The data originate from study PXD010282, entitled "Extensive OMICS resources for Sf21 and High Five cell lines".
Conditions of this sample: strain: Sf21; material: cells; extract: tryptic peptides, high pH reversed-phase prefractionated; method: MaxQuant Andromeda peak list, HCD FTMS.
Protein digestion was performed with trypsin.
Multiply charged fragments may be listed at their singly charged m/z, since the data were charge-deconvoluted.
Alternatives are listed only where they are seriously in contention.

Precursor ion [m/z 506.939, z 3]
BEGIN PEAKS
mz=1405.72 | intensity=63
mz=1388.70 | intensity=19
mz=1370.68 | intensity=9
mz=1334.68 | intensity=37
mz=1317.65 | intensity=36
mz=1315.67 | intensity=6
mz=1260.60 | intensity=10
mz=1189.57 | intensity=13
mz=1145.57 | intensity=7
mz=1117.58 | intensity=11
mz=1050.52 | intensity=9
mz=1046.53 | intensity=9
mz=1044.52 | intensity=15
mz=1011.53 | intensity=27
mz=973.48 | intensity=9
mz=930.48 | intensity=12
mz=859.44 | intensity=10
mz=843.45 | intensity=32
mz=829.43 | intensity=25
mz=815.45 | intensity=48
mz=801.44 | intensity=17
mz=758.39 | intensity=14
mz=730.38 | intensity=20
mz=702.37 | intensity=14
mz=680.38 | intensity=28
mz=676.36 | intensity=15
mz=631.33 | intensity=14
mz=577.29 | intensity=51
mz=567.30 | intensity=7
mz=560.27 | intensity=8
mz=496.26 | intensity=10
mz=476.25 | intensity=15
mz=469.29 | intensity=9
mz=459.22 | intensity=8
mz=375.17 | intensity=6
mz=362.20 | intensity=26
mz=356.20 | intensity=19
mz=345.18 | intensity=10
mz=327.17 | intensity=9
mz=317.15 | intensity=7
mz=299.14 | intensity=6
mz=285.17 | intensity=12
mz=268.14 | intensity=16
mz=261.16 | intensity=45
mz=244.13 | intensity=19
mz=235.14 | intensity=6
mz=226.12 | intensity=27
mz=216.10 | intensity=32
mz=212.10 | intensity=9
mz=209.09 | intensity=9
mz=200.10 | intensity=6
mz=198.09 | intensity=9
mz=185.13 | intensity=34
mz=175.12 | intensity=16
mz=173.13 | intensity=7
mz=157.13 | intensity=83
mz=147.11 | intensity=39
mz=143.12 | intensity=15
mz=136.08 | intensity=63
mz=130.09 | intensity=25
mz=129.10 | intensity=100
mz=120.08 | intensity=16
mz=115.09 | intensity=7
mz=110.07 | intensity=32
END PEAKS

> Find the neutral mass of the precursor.
Using (m/z − 1.00728) × 3, the mass is 1517.795 Da.

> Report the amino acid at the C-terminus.
Lysine, written K.

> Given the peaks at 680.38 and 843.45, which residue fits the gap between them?
The match is tyrosine (Y): gap 163.07, residue mass 163.06.

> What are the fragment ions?
129.10 y1-H2O | 130.09 y1-NH3 | 136.08 imm Y | 147.11 y1 | 157.13 a2 | 185.13 b2 | 198.09 int TN-H2O | 200.10 int AQ | 212.10 int PN | 216.10 int TN | 235.14 b4^2+ | 244.13 y2-NH3 | 261.16 y2 | 285.17 int QR | 299.14 int TNT-H2O | 317.15 int TNT | 345.18 y3-NH3 | 356.20 int AQR | 362.20 y3 | 375.17 int PNY | 459.22 y4-NH3 | 469.29 b4 | 476.25 y4 | 496.26 int QRPN | 560.27 y5-NH3 | 577.29 y5 | 676.36 y6 | 680.38 b6 | 815.45 a7 | 843.45 b7 | 1050.52 y9 | 1317.65 y11-NH3 | 1334.68 y11 | 1388.70 y12-NH3 | 1405.72 y12

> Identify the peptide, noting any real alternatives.
LAQRPNYVTNTNK - very high

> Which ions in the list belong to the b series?
b2, b4, b6 and b7.

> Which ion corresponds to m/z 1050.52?
m/z: 1050.52 | Ion: y9 | Description: the last 9 residues (PNYVTNTNK), charge 1+